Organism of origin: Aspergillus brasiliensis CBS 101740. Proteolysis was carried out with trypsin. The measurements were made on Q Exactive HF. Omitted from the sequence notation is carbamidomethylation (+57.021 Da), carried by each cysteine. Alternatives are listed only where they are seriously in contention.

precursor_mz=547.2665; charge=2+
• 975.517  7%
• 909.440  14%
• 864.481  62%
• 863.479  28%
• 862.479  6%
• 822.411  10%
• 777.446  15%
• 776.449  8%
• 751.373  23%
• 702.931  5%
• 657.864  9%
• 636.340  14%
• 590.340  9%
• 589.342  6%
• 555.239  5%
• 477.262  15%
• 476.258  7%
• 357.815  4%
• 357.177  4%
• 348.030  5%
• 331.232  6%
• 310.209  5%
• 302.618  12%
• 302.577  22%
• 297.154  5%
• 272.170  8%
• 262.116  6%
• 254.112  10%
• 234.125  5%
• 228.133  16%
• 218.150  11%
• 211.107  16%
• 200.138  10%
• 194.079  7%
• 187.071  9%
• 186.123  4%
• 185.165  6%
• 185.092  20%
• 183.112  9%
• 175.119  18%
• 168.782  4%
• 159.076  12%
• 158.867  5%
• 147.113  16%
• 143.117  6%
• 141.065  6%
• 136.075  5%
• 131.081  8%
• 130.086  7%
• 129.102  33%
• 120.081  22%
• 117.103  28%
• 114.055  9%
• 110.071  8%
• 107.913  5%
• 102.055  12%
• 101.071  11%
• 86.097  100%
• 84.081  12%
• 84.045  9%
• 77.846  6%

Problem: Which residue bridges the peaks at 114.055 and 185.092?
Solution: The match is alanine (A): gap 71.037, residue mass 71.037.

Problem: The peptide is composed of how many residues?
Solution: 10 residues in total.

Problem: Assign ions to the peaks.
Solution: immonium Q-NH3 = 84.045, immonium Q = 101.071, b1 = 114.055, immonium F = 120.081, y1 = 175.119, b2 = 185.092, b3-H2O = 254.112, y5 = 636.340, y6 = 751.373, y7 = 822.411, y8 = 909.440

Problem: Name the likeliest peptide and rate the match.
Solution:
- (+42.01)-AASADSQVFR - very high

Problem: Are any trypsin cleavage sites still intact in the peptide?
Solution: There are none.

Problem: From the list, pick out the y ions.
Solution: y1, y5, y6, y7 and y8.